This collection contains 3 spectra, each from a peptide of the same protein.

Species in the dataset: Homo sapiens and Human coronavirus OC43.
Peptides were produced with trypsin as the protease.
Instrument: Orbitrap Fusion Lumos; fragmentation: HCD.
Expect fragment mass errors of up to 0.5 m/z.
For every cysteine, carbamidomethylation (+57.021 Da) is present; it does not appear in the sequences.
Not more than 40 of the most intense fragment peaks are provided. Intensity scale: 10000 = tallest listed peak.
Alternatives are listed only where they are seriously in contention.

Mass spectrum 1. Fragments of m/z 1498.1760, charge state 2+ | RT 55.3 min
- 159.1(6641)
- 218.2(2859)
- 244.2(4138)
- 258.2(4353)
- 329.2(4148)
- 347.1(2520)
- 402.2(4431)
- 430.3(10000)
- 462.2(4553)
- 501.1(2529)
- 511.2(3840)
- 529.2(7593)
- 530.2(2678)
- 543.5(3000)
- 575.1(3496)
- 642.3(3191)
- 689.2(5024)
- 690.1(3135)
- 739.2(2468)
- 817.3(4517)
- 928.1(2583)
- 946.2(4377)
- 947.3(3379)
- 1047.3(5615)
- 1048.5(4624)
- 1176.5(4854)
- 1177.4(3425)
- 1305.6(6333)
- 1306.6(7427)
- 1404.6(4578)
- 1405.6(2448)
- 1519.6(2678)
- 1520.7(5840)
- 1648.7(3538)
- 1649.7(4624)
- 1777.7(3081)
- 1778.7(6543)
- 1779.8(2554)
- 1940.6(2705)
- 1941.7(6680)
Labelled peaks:
- 218.2: y2
- 347.1: y3
- 462.2: y4
- 575.1: y5
- 689.2: y6
- 817.3: y7
- 946.2: y8
- 1047.3: y9
- 1176.5: y10
- 1305.6: y11
- 1404.6: y12
- 1519.6: y13
- 1648.7: y14
- 1777.7: y15
- 1940.6: y16
- 244.2: b3
- 430.3: b4
- 529.2: b5
- 642.3: b6
- 511.2: b5-H2O
- 739.2: b7-NH3
- 402.2: a4
- 501.1: a5
- 159.1: imm(W)
- 530.2: b5 M+1
- 947.3: y8 M+1
- 1048.5: y9 M+1
- 1177.4: y10 M+1
- 1405.6: y12 M+1
Putative peptide: TAAWVLNNGQYEEDVEETEQNLDEAK
ID confidence: 99%

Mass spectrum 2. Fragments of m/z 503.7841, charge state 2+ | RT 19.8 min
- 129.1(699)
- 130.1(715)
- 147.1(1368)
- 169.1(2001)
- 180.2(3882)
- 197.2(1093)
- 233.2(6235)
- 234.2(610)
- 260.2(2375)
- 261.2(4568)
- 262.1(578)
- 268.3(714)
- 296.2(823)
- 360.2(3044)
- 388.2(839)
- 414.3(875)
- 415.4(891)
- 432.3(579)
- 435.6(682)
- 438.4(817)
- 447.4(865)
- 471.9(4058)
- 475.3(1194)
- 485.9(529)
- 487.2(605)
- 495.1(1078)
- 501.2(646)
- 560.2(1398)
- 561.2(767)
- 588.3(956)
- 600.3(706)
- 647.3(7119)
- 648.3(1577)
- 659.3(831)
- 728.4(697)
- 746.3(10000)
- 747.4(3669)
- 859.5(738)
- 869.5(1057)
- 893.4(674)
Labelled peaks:
- 147.1: y1
- 475.3: y4
- 588.3: y5
- 659.3: y6
- 746.3: y7
- 893.4: y8
- 447.4: y8++
- 261.2: b2
- 129.1: y1-H2O
- 130.1: y1-NH3
- 728.4: y7-H2O
- 438.4: y8-H2O++
- 233.2: a2
- 747.4: y7 M+1
Putative peptide: LM[Oxidation]SALTQVK
ID confidence: 99%

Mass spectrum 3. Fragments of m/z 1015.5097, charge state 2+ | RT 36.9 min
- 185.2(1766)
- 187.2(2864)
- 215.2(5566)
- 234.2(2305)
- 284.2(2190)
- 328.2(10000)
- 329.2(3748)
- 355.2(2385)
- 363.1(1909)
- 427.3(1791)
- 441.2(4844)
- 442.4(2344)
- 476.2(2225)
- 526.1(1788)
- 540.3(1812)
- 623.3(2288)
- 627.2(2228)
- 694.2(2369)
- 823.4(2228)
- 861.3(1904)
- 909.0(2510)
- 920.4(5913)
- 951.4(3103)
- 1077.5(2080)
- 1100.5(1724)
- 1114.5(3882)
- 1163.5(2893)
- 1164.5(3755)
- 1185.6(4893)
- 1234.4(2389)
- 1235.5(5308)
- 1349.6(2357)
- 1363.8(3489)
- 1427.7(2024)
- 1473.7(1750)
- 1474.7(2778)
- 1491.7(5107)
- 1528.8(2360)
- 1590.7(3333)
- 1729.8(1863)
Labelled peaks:
- 363.1: y3
- 526.1: y4
- 627.2: y5
- 861.3: y7
- 1163.5: y10
- 1234.4: y11
- 215.2: b2
- 328.2: b3
- 441.2: b4
- 540.3: b5
- 187.2: a2
Putative peptide: TLLLVQQASSQSM[Oxidation]TYSEK
ID confidence: 99%

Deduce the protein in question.
Ras GTPase-activating protein nGAP (RASAL2, Q9UJF2, Homo sapiens).

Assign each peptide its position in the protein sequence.
TLLLVQQASSQSMTYSEK (677-694), TAAWVLNNGQYEEDVEETEQNLDEAK (959-984), LMSALTQVK (1099-1107).

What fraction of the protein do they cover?
The sequence coverage is 53 of 1139 residues, equal to 5%.